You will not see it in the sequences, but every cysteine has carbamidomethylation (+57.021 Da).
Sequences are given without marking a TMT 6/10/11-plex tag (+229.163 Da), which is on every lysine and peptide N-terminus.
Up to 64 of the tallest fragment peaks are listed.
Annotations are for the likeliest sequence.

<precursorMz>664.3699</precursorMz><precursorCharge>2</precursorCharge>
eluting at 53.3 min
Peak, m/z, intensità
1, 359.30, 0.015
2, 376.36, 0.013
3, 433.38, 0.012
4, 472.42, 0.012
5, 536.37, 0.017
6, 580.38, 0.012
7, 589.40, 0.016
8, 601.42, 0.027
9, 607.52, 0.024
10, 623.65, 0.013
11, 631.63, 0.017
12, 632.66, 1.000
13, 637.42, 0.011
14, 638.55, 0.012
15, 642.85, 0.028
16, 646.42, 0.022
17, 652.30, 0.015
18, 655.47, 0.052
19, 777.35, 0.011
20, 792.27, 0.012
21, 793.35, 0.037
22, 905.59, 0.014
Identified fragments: y1 = 376.36; y2 = 433.38; b3 = 601.42; prec-H2O²⁺ = 655.47
Peptide call: ELEM[Oxidation]FGK
ID confidence: 0.90
Modifications: oxidation on M4; Molecular formula: C54[13C]8H100N10[15N]2O17S; Explained intensity: 8%; Cleavages seen: 3 of 6; Source protein: Inactive tyrosine-protein kinase 7 (PTK7, Q13308); Location: 846-852; Residues the ladder does not order: E1-E3, M4-F5

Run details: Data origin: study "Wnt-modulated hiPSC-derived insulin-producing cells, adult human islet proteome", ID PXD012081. Organism: Homo sapiens. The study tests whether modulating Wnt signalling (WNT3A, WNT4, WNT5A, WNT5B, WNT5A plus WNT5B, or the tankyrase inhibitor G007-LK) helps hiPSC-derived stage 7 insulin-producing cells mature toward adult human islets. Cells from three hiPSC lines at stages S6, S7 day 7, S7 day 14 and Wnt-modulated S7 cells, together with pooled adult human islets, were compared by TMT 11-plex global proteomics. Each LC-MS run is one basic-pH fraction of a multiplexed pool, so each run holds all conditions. Experimental condition: run type: fraction series; material: hiPSC-derived pancreatic endocrine cells and adult pancreatic islets (mixed in TMT pool); extract: basic pH reversed-phase peptide fraction. The proteins had been digested by trypsin. Fragment spectra were generated by CID and measured on Orbitrap Fusion. Fragments were measured at unit resolution, so match them within 0.5 m/z.